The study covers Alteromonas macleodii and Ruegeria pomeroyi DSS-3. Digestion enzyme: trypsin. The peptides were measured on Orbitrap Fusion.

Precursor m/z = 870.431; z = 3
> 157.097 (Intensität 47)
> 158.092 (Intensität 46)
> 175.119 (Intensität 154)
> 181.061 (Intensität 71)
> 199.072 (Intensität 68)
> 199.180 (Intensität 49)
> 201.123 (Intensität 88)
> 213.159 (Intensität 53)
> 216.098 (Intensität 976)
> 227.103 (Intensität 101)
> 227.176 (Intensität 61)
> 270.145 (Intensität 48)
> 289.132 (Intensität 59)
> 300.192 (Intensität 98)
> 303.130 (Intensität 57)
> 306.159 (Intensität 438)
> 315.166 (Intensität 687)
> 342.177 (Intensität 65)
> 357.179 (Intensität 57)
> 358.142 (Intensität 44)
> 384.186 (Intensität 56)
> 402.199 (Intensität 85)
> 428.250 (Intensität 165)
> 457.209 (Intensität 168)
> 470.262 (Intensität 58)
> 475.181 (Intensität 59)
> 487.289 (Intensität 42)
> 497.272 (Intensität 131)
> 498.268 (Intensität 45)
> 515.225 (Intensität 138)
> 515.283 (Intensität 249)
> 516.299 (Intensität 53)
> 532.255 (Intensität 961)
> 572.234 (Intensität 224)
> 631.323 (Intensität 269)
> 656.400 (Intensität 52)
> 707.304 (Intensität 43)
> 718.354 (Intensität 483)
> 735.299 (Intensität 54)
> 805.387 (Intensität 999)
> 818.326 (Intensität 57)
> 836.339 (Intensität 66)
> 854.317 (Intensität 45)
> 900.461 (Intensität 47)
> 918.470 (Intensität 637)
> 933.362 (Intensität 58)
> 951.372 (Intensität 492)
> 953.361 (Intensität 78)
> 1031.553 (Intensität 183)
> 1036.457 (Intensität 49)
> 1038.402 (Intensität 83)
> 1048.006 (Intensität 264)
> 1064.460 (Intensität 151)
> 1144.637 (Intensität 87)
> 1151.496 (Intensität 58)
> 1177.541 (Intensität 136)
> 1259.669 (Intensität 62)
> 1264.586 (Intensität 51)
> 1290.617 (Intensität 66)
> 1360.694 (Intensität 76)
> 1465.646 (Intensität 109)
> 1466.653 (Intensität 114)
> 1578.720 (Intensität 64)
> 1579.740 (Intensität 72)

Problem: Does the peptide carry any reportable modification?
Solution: No reportable modification.

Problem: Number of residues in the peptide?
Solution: 23 residues.

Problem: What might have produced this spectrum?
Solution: SQVLSPPFDDYTDLLLSSVPEMR
How sure: 99%

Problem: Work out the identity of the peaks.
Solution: {"158.092": "y1-17", "175.119": "y1", "199.072": "b2-17", "199.180": "int(LL-28)", "201.123": "int(LS)", "213.159": "int(VL)", "216.098": "b2", "227.103": "int(PE)", "227.176": "int(LL)", "289.132": "y2-17", "300.192": "int(VLS)", "306.159": "y2", "315.166": "b3", "358.142": "int(PEM)", "428.250": "b4", "457.209": "int(PPFD)", "475.181": "int(PFDD)", "487.289": "a5", "497.272": "b5-18", "515.225": "y4-17", "515.283": "b5", "532.255": "y4", "572.234": "int(PPFDD)", "631.323": "y5", "718.354": "y6", "735.299": "int(PPFDDY)", "805.387": "y7", "900.461": "y8-18", "918.470": "y8", "1031.553": "y9", "1048.006": "y18^2", "1144.637": "y10", "1259.669": "y11", "1465.646": "b13", "1466.653": "b13 13C", "1578.720": "b14"}

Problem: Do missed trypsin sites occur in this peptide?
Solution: No missed cleavages.

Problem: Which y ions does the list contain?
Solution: y1, y2, y4, y5, y6, y7, y8, y9, y10, y11 and y18.